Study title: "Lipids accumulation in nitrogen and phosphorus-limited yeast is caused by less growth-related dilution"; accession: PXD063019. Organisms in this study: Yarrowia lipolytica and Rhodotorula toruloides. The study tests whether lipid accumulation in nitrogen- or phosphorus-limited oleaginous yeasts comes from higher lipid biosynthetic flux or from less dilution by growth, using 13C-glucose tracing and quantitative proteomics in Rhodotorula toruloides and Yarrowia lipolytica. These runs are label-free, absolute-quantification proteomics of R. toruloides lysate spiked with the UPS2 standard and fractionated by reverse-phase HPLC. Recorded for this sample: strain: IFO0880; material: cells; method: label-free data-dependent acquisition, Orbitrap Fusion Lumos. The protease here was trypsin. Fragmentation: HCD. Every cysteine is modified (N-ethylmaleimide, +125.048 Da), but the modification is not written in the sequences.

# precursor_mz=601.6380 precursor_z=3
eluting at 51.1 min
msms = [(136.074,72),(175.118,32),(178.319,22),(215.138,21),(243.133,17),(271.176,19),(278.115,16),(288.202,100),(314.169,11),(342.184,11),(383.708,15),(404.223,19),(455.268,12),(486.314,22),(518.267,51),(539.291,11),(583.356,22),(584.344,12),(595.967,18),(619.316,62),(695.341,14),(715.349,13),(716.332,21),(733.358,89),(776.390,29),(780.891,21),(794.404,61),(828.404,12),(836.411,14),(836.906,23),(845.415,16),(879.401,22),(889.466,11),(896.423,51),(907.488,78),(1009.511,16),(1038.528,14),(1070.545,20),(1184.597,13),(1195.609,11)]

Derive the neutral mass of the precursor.
1801.892 Da, from (m/z − 1.00728) × 3.

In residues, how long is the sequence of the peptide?
Number of residues: 15.

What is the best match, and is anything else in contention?
IEDLHSVLYNTNQTR - 99%

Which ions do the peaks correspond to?
Imm-Y 136.074 | y1 175.118 | a2 215.138 | b2 243.133 | internal YN 278.115 | y3 404.223 | y4 518.267 | precursor-NH3(3+) 595.967 | y5 619.316 | b6 695.341 | y6-H2O 715.349 | y6-NH3 716.332 | y6 733.358 | b7-H2O 776.390 | y13(2+) 780.891 | b7 794.404 | y14-H2O(2+) 836.411 | y14-NH3(2+) 836.906 | y14(2+) 845.415 | y7-NH3 879.401 | b8-H2O 889.466 | y7 896.423 | b8 907.488 | y8 1009.511 | b9 1070.545 | b10 1184.597 | y10 1195.609

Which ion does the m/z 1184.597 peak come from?
The peak at m/z 1184.597 is the ion b10, which here means the first 10 residues (IEDLHSVLYN), charge 1+.

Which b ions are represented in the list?
b2, b6, b7, b8, b9 and b10.